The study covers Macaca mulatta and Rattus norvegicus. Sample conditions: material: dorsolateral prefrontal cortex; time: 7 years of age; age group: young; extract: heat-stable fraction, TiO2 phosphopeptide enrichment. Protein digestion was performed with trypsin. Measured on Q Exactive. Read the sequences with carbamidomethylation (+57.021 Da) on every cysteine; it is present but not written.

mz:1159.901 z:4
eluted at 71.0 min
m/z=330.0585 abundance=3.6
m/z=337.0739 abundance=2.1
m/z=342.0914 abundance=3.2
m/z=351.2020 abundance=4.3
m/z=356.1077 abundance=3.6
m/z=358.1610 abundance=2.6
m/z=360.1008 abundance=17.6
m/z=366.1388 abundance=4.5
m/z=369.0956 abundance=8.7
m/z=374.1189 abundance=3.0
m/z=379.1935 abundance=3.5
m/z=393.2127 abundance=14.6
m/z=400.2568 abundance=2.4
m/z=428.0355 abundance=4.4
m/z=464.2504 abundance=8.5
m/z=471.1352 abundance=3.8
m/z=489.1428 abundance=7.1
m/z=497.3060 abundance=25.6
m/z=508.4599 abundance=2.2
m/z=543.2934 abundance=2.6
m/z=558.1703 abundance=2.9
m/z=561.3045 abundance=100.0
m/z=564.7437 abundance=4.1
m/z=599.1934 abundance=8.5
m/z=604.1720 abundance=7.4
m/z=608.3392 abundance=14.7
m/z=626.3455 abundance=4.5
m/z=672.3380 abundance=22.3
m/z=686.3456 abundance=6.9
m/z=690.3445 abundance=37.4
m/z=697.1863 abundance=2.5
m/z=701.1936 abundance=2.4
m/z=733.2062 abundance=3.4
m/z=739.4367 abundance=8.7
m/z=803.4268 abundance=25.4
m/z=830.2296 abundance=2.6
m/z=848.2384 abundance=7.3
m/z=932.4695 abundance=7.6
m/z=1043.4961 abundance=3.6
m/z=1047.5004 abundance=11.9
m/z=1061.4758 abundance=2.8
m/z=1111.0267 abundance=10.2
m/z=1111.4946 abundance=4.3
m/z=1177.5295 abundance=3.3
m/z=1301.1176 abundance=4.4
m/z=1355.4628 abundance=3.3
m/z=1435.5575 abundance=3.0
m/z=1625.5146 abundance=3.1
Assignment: NAKKEDS(+79.97)DEEEEDDS(+79.97)EEDDEDDEDEDEDEDEIEPAVM(+15.99)K (0.60)
Annotation: internal EDD-18 (342.09), internal DEE-18 (356.11), internal DEI (358.16), internal EDD (360.10), internal DEE (374.12), y3 (393.21), y4 (464.25), internal EEDD (489.14), y5-64 (497.31), y5 (561.30), b10-98^2 (564.74), y6-64 (626.35), y6-18 (672.34), b6 (686.35), y6 (690.34), y7 (803.43), y8 (932.47), y9 (1047.50)